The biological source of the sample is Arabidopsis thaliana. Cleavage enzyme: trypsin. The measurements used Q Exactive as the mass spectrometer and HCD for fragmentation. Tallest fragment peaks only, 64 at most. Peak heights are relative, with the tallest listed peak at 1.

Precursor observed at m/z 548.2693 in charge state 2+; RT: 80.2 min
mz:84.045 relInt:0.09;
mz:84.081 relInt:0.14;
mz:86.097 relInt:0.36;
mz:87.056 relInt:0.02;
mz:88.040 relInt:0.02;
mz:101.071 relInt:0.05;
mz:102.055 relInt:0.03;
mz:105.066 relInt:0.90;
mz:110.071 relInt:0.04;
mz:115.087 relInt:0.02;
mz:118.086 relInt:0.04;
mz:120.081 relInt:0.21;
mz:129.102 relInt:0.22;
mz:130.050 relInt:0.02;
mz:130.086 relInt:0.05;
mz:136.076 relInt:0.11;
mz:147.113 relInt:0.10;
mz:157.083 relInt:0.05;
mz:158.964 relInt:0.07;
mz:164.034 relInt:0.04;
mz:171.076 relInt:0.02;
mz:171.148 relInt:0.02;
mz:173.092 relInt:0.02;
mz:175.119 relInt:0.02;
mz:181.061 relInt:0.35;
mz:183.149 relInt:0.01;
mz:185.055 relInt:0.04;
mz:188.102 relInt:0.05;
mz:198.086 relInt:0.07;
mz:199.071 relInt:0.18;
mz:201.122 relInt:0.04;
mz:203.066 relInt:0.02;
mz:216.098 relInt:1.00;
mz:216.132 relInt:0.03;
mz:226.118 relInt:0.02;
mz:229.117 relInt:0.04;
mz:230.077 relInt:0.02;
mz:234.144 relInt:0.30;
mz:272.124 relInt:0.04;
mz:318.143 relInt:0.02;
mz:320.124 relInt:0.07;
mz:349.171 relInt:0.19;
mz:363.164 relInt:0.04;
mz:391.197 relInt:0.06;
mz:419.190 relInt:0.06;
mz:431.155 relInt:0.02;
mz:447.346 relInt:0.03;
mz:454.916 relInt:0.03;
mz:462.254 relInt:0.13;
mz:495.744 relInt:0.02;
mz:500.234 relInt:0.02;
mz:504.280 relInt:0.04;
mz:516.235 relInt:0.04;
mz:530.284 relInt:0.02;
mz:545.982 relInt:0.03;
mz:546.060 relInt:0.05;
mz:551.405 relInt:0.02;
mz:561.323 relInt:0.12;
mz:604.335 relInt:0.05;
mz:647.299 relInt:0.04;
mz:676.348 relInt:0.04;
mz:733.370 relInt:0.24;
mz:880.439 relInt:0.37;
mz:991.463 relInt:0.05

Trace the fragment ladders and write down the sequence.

The precursor sits at m/z 548.2693 with charge 2+, so the neutral mass is 1094.524 Da.

From a start of water plus a proton (19.018), the y ions read from the C-terminal end:
y1 147.113: +128.095 = K
y2 234.144: +87.031 = S
y3 349.171: +115.027 = D
y4 462.254: +113.083 = L/I
y5 561.323: +99.069 = V
y6 676.348: +115.025 = D
y7 733.370: +57.022 = G
y8 880.439: +147.069 = F
Last y ion to whole peptide (MH+): 215.09 = a mass that would fit N + T, or Q + S

b series, read from the N-terminus, beginning at a proton (1.007):
b2 216.098: +215.091 = a mass that would fit N + T, or Q + S
b3 363.164: +147.066 = F

Result: (215.091 Da)FGDVLDSK, incomplete where a mass is shown. Each L may be isoleucine.

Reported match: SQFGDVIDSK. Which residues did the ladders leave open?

SQ accounts for the 215.091 gap (calc. 215.091).
Total: 1094.524 Da calculated, 1094.524 Da from the precursor.

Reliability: 99%
What each peak is: 216.10 (b2), 880.44 (y8), 86.10 (Imm-L/I), 234.14 (y2), 733.37 (y7), 129.10 (y1-H2O), 120.08 (Imm-F), 349.17 (y3), 199.07 (b2-NH3), 84.08 (Imm-K-NH3), 462.25 (y4), 561.32 (y5), 147.11 (y1), 84.05 (Imm-Q-NH3), 320.12 (int FGD), 198.09 (b2-H2O), 419.19 (int FGDV), 188.10 (a2), 101.07 (Imm-Q), 991.46 (y9-NH3), 130.09 (y1-NH3), 272.12 (int GDV), 201.12 (int ID-CO), 363.16 (b3), 185.06 (int DS-H2O), 229.12 (int ID), 676.35 (y6), 216.13 (y2-H2O), 203.07 (int DS), 495.74 (y9-H2O++), 88.04 (Imm-D)